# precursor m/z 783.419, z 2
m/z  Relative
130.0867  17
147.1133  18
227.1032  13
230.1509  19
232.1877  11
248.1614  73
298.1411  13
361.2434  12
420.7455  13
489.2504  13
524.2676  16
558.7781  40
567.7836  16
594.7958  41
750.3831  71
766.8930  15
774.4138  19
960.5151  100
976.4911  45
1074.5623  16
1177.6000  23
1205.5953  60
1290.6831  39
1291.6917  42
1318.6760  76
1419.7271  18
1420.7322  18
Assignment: [+57.0215]-RPGPPSTPEASAITK
ID confidence: weak, 40%
Labelled peaks: y1-NH3 130.0867, y1 147.1133, PE internal 227.1032, y2-H2O 230.1509, y2 248.1614, PEA internal 298.1411, y3 361.2434, b10 2+ 524.2676, b11-H2O 2+ 558.7781, b11 2+ 567.7836, b12-NH3 2+ 594.7958, b7 750.3831, prec-H2O 2+ 774.4138, b9 976.4911, a12 1177.6000, b12 1205.5953, a13 1290.6831, a13 isotope 1291.6917, b13 1318.6760, b14 1419.7271, b14 isotope 1420.7322

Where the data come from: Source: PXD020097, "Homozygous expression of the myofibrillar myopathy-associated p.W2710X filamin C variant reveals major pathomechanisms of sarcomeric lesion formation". Sample species: Mus musculus. The study examines homozygous knock-in mice carrying the myofibrillar myopathy-associated filamin C p.W2711X truncation to uncover mechanisms of sarcomeric lesion formation. Type I and type II fibers were laser-microdissected from soleus muscle of homozygous and wild-type mice and compared by label-free spectral-counting proteomics. Protease for the digest: trypsin. Measured on Q Exactive.